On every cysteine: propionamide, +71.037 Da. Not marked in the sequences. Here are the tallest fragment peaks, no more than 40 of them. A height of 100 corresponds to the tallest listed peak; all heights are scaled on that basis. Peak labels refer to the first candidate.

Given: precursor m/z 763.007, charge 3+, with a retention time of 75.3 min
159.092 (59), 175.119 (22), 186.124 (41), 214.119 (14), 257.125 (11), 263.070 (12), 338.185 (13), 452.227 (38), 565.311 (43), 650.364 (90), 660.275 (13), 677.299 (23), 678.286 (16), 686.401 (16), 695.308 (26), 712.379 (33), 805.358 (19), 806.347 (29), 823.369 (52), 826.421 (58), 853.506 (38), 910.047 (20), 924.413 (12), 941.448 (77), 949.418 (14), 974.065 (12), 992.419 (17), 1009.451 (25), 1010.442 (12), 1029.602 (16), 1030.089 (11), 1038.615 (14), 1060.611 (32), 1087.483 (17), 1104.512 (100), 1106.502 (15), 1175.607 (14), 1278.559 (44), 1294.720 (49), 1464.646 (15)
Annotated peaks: 175.12 (y1), 338.19 (y2), 452.23 (y3), 565.31 (y4), 712.38 (y5), 826.42 (y6), 941.45 (y7), 1104.51 (y8), 1278.56 (y9), 1464.65 (y10), 695.31 (b6), 823.37 (b7), 1009.45 (b8), 1087.48 (y8-17), 677.30 (b6-18), 678.29 (b6-17), 805.36 (b7-18), 806.35 (b7-17), 992.42 (b8-17), 159.09 (W immonium)
Likeliest peptide: QNHESVQWCYDNFINYR, confident
PTMs: only the fixed ones
Formula: C101H139N29O31S
Intensity explained: 61%
Backbone bonds with an ion: 11 of 16
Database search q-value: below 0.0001
Source protein: ATP-dependent RNA helicase DHX15 (DHX15, O43143)
Location: 636-652
Neutral mass: 2285.999 Da
Stretches of unproven order: Q1-V6

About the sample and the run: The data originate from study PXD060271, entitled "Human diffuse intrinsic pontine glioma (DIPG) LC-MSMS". Organism: Homo sapiens. Proteolytic enzyme: trypsin. The instrument in this experiment was Q Exactive HF; ions were fragmented by HCD.